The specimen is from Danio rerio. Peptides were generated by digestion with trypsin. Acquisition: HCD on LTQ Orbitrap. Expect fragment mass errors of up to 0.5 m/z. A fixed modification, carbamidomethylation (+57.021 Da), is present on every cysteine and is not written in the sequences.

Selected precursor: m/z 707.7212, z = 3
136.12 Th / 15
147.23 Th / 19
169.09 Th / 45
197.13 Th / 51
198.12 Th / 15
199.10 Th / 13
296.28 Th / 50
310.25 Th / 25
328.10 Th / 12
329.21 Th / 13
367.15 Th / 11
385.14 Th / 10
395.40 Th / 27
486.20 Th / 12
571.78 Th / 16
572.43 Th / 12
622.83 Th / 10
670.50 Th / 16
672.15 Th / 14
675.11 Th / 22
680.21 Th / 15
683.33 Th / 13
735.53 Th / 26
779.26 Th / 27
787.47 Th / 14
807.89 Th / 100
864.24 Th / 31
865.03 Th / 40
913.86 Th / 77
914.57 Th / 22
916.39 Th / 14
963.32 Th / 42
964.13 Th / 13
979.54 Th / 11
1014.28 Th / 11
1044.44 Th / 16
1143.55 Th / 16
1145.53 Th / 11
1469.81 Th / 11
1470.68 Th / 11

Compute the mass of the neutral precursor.
2120.142 Da, which is the difference m/z − 1.00728 multiplied by 3.

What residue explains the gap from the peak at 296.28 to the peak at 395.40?
The gap amounts to 99.12; the matching residue is valine (V) at residue mass 99.07.

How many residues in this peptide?
Number of residues: 19.

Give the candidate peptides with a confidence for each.
VPVVLGSPDDVKEYISIYK
Estimated confidence: 98%

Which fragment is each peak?
| m/z | ion |
|---|---|
| 136.12 | imm Y |
| 147.23 | y1 |
| 169.09 | a2 |
| 197.13 | b2 |
| 296.28 | b3 |
| 310.25 | y2 |
| 395.40 | b4 |
| 571.78 | y9++ |
| 675.11 | y18+++ |
| 735.53 | y12++ |
| 779.26 | y13++ |
| 807.89 | y14++ |
| 864.24 | y15++ |
| 913.86 | y16++ |
| 963.32 | y17++ |
| 979.54 | b10 |
| 1469.81 | y12 |
| 1470.68 | y12 isotope |

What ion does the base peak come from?
mz=807.89; ion=y14++; description=the last 14 residues (GSPDDVKEYISIYK), charge 2+

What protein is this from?
Fructose-1,6-bisphosphatase 1 (fbp1b, Q7T337), residues 315 to 333.

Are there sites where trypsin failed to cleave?
missed=1; after K12.